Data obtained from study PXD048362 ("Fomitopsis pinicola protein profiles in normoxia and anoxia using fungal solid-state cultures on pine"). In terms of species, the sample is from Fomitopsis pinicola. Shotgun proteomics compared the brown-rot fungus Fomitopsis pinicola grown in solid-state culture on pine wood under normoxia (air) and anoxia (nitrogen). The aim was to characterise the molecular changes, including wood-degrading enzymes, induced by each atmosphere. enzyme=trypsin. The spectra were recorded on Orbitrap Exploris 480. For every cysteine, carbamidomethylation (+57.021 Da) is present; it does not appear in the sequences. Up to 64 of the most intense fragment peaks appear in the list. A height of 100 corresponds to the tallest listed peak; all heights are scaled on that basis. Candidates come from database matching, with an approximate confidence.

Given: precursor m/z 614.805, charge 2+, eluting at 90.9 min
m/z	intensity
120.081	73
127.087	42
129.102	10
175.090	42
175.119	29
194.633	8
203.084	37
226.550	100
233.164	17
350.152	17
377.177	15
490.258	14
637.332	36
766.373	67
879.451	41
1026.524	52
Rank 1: AMFLEFLSDR
Posterior probability: 75%
Runners-up: AMFIEFLSDR [25%]
The I/L forms fit the peaks equally well.
Assigned peaks (top candidate):
- y1, 175.119
- y3, 377.177
- y4, 490.258
- y5, 637.332
- y6, 766.373
- y7, 879.451
- y8, 1026.524
- b2, 203.084
- b3, 350.152
- a2, 175.090
- immonium F, 120.081